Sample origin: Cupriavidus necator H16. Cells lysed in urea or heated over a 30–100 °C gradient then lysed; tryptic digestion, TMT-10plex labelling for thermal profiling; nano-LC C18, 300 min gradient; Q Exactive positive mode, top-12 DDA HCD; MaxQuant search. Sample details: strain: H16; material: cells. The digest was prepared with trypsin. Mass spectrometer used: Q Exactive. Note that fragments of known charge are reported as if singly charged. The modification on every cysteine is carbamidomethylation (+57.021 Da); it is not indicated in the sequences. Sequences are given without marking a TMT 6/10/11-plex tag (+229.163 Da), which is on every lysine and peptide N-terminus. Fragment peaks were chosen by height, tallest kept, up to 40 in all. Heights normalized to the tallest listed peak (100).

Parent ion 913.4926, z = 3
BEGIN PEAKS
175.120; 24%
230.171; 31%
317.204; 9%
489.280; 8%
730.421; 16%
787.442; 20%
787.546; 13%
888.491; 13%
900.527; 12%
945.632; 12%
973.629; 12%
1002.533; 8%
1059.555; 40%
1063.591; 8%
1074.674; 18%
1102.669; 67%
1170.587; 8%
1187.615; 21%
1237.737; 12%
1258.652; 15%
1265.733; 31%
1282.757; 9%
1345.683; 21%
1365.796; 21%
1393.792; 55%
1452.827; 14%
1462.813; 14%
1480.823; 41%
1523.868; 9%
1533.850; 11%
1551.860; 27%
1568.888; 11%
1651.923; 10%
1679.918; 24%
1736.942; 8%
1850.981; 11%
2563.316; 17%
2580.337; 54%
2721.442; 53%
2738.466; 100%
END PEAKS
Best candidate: SLKWEYQSAQGNTGTAAQIAR (almost certain)
Modified residues: only the fixed ones; Calculated monoisotopic mass: 2737.4553 Da; Intensity explained: 81%; Observed mass: 2737.456 Da; Residues the ladder does not order: L2-K3, T15-A20
Explained peaks: 175.120: y1 | 730.421: y7 | 787.442: y8 | 888.491: y9 | 1002.533: y10 | 1059.555: y11 | 1187.615: y12 | 1258.652: y13 | 1345.683: y14 | 317.204: b1 | 787.546: b3 | 973.629: b4 | 1102.669: b5 | 1265.733: b6 | 1393.792: b7 | 1480.823: b8 | 1551.860: b9 | 1679.918: b10 | 1736.942: b11 | 1850.981: b12 | 1170.587: y12-NH3 | 1462.813: b8-H2O | 1533.850: b9-H2O | 945.632: a4 | 1074.674: a5 | 1237.737: a6 | 1365.796: a7 | 1452.827: a8 | 1523.868: a9 | 1651.923: a10 | 2738.466: precursor | 230.171: cleaved tag